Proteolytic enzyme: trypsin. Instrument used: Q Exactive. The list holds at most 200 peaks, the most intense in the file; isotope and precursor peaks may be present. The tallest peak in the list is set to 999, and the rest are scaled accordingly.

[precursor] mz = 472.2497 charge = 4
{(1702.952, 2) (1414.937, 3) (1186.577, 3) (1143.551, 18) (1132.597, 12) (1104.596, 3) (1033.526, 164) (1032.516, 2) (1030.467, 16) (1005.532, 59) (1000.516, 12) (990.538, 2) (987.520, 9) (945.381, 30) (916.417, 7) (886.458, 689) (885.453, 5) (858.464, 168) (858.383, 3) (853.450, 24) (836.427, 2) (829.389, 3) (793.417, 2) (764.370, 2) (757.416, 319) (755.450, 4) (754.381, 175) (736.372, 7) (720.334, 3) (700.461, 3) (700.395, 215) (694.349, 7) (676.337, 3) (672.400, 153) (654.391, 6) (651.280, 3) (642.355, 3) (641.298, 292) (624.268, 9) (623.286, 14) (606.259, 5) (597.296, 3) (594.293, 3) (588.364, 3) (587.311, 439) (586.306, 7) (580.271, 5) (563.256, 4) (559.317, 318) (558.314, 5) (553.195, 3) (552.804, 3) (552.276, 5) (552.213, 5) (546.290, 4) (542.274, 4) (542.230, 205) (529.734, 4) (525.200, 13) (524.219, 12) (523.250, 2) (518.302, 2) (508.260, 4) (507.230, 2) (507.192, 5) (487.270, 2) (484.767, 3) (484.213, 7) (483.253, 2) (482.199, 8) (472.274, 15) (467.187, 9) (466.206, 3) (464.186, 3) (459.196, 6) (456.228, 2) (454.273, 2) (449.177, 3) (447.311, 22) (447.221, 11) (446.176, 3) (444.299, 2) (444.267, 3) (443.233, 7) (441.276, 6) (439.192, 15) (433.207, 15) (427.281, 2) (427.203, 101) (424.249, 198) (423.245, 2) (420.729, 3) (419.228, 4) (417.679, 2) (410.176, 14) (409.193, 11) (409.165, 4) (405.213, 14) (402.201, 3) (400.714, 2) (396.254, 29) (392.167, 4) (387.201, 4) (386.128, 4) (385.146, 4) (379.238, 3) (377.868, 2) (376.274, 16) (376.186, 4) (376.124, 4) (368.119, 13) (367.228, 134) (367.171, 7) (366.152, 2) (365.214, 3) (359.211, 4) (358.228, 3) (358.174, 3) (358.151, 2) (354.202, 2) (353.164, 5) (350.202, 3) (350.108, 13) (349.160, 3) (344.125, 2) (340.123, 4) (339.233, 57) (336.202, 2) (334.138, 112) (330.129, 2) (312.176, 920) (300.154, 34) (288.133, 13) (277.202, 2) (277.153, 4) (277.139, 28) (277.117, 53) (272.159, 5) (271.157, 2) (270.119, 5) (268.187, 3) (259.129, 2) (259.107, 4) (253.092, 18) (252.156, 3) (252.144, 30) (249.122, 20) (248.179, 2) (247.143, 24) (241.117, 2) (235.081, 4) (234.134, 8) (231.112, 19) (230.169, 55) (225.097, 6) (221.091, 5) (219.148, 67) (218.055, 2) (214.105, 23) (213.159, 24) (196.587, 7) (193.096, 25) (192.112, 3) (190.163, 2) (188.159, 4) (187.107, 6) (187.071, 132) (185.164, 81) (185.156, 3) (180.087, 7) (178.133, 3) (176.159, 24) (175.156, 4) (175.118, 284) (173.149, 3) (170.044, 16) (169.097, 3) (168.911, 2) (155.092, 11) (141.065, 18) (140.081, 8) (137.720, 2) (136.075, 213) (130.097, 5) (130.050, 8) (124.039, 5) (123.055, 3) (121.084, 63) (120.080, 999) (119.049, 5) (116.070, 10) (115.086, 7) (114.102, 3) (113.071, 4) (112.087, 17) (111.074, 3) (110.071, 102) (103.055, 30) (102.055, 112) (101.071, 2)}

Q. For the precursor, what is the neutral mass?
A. 1884.970 Da, i.e. (m/z − 1.00728) × 4.

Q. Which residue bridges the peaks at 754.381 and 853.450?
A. Difference 99.069, in line with valine (V) (residue mass 99.068).

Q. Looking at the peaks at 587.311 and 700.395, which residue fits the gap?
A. That is a gap of 113.084, so it matches leucine or isoleucine (L/I) (residue mass 113.084).

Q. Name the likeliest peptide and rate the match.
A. (+229.16)-HGYIGEFVIVDDHR, probability 99%

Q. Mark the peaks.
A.
immonium E	102.055
immonium H	110.071
immonium H isotope	111.074
immonium R-NH3	112.087
immonium F	120.080
immonium F isotope	121.084
immonium Y	136.075
y1	175.118
VI-CO internal	185.164
GE internal	187.071
GY-CO internal	193.096
VI internal	213.159
y3++	214.105
FV-CO internal	219.148
GY internal	221.091
DH-CO internal	225.097
whole tag	230.169
FV internal	247.143
EF-CO internal	249.122
DH internal	253.092
EF-H2O internal	259.107
EF internal	277.117
YI internal	277.153
IGE internal	300.154
y2	312.176
VDD internal	330.129
GEF internal	334.138
a1	339.233
EFV-H2O internal	358.174
b1	367.228
DDH internal	368.119
EFV internal	376.186
a2	396.254
y3-H2O	409.193
y3-NH3	410.176
b2	424.249
y3	427.203
GEFV internal	433.207
IGEF internal	447.221
VDDH internal	467.187
b7-H2O++	508.260
y4-H2O	524.219
y4-NH3	525.200
y4	542.230
a3	559.317
b3	587.311
y5-H2O	623.286
y5-NH3	624.268
y5	641.298
a4	672.400
b4	700.395
y6-H2O	736.372
y6	754.381
b5	757.416
y7-NH3	836.427
y7	853.450
a6	858.464
b6	886.458
y8	1000.516
a7	1005.532
b7	1033.526
a8	1104.596
b8	1132.597
y10	1186.577

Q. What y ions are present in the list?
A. y1, y2, y3, y4, y5, y6, y7, y8 and y10.

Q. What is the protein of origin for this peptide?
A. 40S ribosomal protein S15a (NEMVEDRAFT_v1g159589, A7RJV0), residues 44 to 57.

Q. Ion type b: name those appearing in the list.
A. b1, b2, b3, b4, b5, b6, b7 and b8.

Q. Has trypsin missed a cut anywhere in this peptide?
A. No.